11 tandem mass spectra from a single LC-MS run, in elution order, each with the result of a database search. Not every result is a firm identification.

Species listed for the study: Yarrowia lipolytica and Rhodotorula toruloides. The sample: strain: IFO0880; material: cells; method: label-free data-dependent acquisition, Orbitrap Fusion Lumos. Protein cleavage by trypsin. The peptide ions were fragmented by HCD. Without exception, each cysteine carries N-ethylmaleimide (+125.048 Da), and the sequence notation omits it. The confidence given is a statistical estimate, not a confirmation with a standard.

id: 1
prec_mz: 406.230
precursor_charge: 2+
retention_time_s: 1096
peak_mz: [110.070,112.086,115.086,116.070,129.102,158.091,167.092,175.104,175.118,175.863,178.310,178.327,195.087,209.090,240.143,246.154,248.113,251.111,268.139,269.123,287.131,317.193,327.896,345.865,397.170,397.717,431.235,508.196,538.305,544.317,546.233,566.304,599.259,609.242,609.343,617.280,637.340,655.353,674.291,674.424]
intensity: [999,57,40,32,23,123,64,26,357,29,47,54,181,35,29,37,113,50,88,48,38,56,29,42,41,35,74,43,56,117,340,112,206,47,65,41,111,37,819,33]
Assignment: [Gln->pyro-Glu]-QRLNAAR
Assignment confidence: 90%
Molecular formula: C33H58N14O10
Cleavages seen: 5 of 6
Measured neutral mass: 810.445 Da
Marked peaks: 112.086 = imm R-NH3, 158.091 = y1-NH3, 175.118 = y1, 240.143 = a2, 246.154 = y2, 251.111 = b2-NH3, 268.139 = b2, 317.193 = y3, 397.717 = precursor-NH3++, 431.235 = y4, 538.305 = a5, 544.317 = y5, 566.304 = b5, 609.343 = a6, 637.340 = b6

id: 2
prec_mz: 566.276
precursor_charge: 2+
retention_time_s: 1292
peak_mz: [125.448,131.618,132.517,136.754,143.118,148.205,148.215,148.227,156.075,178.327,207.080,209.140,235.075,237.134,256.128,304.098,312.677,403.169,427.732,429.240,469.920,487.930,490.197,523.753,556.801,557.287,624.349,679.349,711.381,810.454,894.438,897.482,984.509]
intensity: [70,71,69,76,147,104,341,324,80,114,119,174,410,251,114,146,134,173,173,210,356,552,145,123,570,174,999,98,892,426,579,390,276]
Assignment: M[Oxidation]SSVSPGPPTR
Assignment confidence: 95%
Molecular formula: C46H78N14O17S
Cleavages seen: 5 of 10
Protein match: Proteophosphoglycan ppg4 (FGENESH: predicted gene_1.741, A0A0K3C8R8)
Measured neutral mass: 1130.537 Da
Marked peaks: 207.080 = a2, 235.075 = b2, 304.098 = b3-H2O, 312.677 = y6++, 403.169 = b4-H2O, 490.197 = b5-H2O, 624.349 = y6, 711.381 = y7, 810.454 = y8, 897.482 = y9, 984.509 = y10

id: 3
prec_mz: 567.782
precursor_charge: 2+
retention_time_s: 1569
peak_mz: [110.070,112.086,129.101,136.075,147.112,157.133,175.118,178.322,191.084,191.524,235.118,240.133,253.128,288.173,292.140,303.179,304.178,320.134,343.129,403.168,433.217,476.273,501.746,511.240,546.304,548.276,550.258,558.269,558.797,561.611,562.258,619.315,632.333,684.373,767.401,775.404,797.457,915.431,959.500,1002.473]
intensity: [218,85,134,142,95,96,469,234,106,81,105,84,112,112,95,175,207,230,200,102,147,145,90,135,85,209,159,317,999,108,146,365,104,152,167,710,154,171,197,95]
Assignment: unidentified
Measured neutral mass: 1133.549 Da

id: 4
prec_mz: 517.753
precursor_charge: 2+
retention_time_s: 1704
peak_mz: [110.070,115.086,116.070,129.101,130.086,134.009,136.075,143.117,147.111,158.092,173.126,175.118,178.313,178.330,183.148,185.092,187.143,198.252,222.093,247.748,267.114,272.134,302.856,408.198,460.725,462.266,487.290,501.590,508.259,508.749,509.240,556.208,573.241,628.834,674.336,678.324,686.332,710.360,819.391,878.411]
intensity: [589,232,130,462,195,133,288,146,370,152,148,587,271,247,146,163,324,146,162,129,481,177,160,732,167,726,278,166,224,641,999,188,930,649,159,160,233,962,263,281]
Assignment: RDWDISSR
Assignment confidence: 75%
Measured neutral mass: 1033.491 Da
Marked peaks: 158.092 = y1-NH3, 175.118 = y1, 272.134 = b2, 462.266 = y4, 508.749 = precursor-H2O++, 509.240 = precursor-NH3++, 556.208 = b4-NH3, 573.241 = b4, 686.332 = b5, 878.411 = y7

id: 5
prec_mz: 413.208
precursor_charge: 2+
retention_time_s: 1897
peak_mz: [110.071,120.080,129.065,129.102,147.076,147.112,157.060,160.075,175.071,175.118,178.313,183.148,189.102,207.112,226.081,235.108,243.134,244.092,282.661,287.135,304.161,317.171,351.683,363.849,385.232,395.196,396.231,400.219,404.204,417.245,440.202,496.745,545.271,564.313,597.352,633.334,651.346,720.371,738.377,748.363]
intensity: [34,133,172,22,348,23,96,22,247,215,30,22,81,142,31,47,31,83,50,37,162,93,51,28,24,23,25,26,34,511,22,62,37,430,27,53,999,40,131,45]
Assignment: SSSFLER
Assignment confidence: 98%
Molecular formula: C35H56N10O13
Cleavages seen: 6 of 6
Measured neutral mass: 824.401 Da
Marked peaks: 120.080 = imm F, 147.076 = a2, 157.060 = b2-H2O, 175.071 = b2, 175.118 = y1, 207.112 = SF-CO internal, 235.108 = SF internal, 243.134 = LE internal, 244.092 = b3-H2O, 282.661 = y4++, 287.135 = y2-NH3, 304.161 = y2, 317.171 = y5-H2O++, 400.219 = y3-NH3, 404.204 = precursor-H2O++, 417.245 = y3, 564.313 = y4, 633.334 = y5-H2O, 651.346 = y5, 720.371 = y6-H2O, 738.377 = y6

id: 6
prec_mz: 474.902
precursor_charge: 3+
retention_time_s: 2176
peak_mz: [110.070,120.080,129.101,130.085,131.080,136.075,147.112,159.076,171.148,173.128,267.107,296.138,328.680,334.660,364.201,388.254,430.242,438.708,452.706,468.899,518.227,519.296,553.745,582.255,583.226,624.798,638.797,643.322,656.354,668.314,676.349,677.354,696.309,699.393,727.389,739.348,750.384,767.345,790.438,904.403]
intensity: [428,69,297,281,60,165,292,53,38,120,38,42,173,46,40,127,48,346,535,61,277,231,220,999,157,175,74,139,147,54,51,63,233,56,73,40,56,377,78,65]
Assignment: HEH[Oxidation]YLAHMAGIK
Assignment confidence: 45%
Alternative assignments: H[Oxidation]EHYLAHMAGIK, probability 5%
Localization is not certain.
Measured neutral mass: 1421.684 Da
Marked peaks (top candidate): 110.070 = imm H, 129.101 = y1-H2O, 130.085 = y1-NH3, 136.075 = imm Y, 147.112 = y1, 267.107 = b2, 328.680 = y6++, 364.201 = y7++, 388.254 = y4, 452.706 = b7++, 468.899 = precursor-H2O+++, 518.227 = b8++, 519.296 = y5, 553.745 = b9++, 582.255 = b10++, 583.226 = b4, 638.797 = b11++, 643.322 = y11++, 656.354 = y6, 668.314 = a5, 696.309 = b5, 727.389 = y7, 739.348 = a6, 767.345 = b6, 904.403 = b7

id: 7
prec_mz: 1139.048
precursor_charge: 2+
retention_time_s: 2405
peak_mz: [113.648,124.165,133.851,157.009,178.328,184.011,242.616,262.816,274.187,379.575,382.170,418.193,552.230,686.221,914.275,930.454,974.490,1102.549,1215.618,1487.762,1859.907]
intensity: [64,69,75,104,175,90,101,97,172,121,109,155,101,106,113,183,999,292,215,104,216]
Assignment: unassigned
Measured neutral mass: 2276.081 Da

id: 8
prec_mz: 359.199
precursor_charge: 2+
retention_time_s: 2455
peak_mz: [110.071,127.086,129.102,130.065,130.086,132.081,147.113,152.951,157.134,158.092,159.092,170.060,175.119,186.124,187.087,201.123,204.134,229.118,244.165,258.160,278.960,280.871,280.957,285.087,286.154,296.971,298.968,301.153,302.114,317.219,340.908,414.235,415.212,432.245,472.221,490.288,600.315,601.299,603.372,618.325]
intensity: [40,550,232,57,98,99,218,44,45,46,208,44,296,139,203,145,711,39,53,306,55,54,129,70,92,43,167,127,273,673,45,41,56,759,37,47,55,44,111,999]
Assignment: not identified
Measured neutral mass: 716.383 Da

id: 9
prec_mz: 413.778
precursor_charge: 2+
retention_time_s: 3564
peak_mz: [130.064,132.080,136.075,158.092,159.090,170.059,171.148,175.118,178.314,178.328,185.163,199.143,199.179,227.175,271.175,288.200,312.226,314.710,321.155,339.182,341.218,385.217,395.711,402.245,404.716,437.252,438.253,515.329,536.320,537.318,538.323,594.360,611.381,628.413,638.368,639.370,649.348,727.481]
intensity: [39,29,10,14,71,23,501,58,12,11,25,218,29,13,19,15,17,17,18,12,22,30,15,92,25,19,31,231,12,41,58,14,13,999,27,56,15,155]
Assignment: VVLLNLR
Assignment confidence: 95%
Molecular formula: C38H71N11O9
Cleavages seen: 6 of 6
Measured neutral mass: 825.541 Da
Marked peaks: 158.092 = y1-NH3, 171.148 = a2, 175.118 = y1, 199.143 = b2, 199.179 = LL-CO internal, 227.175 = LL internal, 271.175 = y2-NH3, 288.200 = y2, 312.226 = b3, 314.710 = y5++, 341.218 = LLN internal, 385.217 = y3-NH3, 402.245 = y3, 515.329 = y4, 611.381 = y5-NH3, 628.413 = y5, 727.481 = y6

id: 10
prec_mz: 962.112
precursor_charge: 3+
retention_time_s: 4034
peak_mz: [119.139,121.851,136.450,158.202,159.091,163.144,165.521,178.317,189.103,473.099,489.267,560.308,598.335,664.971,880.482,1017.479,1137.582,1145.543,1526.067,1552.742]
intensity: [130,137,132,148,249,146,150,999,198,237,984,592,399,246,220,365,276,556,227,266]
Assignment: FVIHTPGAGAWGDEDWQDENVAPSASK
Assignment confidence: 60%
Alternative assignments: FVIHTPGAGAWGDENWQDENVAPSASK selected as M+1, probability 25%
Another sequence also explains some of the peaks.
Measured neutral mass: 2883.314 Da
Marked peaks (top candidate): 159.091 = imm W, 489.267 = y5, 560.308 = y6, 598.335 = b5, 1017.479 = y10, 1137.582 = b11, 1145.543 = y11

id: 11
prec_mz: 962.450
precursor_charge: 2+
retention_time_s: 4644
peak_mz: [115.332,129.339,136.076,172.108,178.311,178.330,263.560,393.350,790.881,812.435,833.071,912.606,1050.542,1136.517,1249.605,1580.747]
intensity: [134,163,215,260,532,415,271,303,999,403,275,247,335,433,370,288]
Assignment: DDLPAYLSSTLDSHFDK
Assignment confidence: 60%
Measured neutral mass: 1922.885 Da
Marked peaks: 136.076 = imm Y, 790.881 = y14++, 1136.517 = y10, 1249.605 = y11, 1580.747 = y14